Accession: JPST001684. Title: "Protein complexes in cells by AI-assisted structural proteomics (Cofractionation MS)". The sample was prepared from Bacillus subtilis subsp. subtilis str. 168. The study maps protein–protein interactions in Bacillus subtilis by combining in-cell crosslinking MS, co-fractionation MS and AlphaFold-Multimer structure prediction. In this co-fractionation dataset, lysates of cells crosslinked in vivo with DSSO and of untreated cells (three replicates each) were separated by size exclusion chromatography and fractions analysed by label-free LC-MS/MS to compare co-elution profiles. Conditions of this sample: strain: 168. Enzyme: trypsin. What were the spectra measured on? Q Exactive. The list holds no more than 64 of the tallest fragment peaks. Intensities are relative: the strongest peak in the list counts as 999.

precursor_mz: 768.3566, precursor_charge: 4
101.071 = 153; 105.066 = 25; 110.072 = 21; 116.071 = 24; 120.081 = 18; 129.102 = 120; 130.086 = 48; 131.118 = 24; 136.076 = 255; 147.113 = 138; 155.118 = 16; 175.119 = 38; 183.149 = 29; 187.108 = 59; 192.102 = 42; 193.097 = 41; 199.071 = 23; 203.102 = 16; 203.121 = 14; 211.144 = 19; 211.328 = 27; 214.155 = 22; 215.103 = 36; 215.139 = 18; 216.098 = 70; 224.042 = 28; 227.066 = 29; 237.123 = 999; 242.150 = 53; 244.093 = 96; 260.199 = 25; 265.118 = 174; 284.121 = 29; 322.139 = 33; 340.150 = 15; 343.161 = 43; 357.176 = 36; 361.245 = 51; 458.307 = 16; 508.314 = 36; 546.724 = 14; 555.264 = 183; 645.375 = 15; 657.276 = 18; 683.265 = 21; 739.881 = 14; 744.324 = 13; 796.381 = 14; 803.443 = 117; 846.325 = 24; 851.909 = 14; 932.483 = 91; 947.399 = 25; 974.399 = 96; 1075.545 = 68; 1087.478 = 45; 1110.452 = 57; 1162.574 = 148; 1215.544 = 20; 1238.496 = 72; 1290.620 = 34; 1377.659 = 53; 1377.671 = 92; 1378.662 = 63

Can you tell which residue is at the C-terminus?
The residue is lysine (K).

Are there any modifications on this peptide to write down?
Yes. Reportable: methylation on E19.

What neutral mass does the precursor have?
In daltons, 3069.397, from (m/z − 1.00728) × 4.

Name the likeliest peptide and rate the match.
1. TYGTGTHNDYQLQDVSQSE[+14.0157]EGTHFTIK - 85%

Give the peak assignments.
237.123 a(2), 136.076 immonium Y, 265.118 b(2), 101.071 immonium Q, 1162.574 y(10), 147.113 y(1), 129.102 y(1)-18, 803.443 y(7), 244.093 QD internal, 932.483 y(8), 1238.496 b(11), 216.098 SQ internal, 1075.545 y(9), 1378.662 y(12) 13C, 187.108 VS internal, 1110.452 b(10), 1377.659 y(12), 242.150 QL internal, 361.245 y(3), 130.086 y(1)-17, 343.161 QDV internal, 508.314 y(4), 357.176 LQD internal, 215.103 DV internal, 1290.620 y(11), 322.139 b(3), 260.199 y(2), 947.399 b(9), 214.155 QL-28 internal, 110.072 immonium H, 120.081 immonium F, 215.139 TI internal, 645.375 y(5), 851.909 y(15)-17^2, 796.381 y(14)^2, 546.724 b(10)-18^2

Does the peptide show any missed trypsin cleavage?
Zero.

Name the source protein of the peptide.
UDP-N-acetylmuramoyl-tripeptide--D-alanyl-D-alanine ligase (murF, P96613), residues 240 to 266.